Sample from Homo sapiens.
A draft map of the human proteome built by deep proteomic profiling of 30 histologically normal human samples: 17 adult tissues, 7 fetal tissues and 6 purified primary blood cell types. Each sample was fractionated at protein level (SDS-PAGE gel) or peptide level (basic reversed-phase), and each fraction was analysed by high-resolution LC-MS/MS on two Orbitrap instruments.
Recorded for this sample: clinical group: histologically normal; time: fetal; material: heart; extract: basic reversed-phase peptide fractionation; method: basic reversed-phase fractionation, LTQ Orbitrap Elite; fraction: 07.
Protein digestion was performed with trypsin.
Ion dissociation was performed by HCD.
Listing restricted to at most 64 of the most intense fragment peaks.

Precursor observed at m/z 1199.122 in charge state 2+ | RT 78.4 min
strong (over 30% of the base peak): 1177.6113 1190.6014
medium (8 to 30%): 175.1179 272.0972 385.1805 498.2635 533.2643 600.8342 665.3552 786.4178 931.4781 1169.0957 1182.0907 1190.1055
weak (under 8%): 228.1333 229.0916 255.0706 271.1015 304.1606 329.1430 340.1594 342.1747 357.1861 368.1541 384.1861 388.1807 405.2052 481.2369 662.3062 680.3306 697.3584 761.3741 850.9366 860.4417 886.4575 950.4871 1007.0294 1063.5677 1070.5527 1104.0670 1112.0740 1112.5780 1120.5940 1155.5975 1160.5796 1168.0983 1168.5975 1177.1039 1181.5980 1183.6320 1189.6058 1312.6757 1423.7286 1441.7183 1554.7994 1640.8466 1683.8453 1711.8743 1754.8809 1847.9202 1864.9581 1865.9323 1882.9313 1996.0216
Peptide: (carb)-NNLLQAELEELRAVVEQTER
Posterior probability: 0.99
PTMs: carbamylation on the N-terminus
Intensity explained: 69%
Backbone bonds with an ion: 17 of 19
Neutral mass: 2396.229 Da
Residues whose order the peaks leave open: L8-E9, L11-R12
Annotation: y1 175.1179 | int NL 228.1333 | b2-NH3 255.0706 | b2 272.0972 | y2 304.1606 | int QAE 329.1430 | a3 357.1861 | b3-NH3 368.1541 | b3 385.1805 | y3-NH3 388.1807 | y3 405.2052 | b4-NH3 481.2369 | b4 498.2635 | y4 533.2643 | y10++ 600.8342 | y5 662.3062 | y11++ 665.3552 | b6-NH3 680.3306 | b6 697.3584 | y6 761.3741 | y13++ 786.4178 | y14++ 850.9366 | y7 860.4417 | y15++ 886.4575 | y8 931.4781 | y16++ 950.4871 | y17++ 1007.0294 | y18++ 1063.5677 | y9-NH3 1070.5527 | y19++ 1120.5940 | y10-NH3 1183.6320 | precursor-H2O++ 1190.1055 | precursor-NH3++ 1190.6014 | y11-NH3 1312.6757 | y12-NH3 1441.7183 | y13-NH3 1554.7994 | y14-NH3 1683.8453 | y15-NH3 1754.8809 | b16 1864.9581 | y16-NH3 1882.9313 | y17-NH3 1996.0216